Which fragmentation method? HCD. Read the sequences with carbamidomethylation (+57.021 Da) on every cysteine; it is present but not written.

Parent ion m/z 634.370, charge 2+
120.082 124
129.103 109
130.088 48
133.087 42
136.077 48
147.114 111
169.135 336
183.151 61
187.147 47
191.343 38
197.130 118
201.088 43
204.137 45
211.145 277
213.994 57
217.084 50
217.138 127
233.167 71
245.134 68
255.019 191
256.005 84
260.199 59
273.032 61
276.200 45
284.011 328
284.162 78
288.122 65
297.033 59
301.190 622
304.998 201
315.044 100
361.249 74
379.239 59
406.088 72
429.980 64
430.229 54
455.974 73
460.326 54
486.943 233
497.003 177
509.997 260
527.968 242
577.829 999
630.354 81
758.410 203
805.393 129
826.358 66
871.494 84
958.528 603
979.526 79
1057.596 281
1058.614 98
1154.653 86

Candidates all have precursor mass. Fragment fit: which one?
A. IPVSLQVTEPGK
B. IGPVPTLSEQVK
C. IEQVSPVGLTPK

Option A. The number of matched b and y ions is 12 for A, 3 for B and 3 for C.

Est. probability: 99%
Labelled peaks:
y1-H2O 129.103
y1-NH3 130.088
y1 147.114
int PV-CO 169.135
a2 183.151
int PV 197.130
y2 204.137
b2 211.145
y3-NH3 284.162
y3 301.190
b4-H2O 379.239
y4 430.229
y11(2+) 577.829
y6 630.354
y7 758.410
y8 871.494
y9 958.528
y10 1057.596
y11 1154.653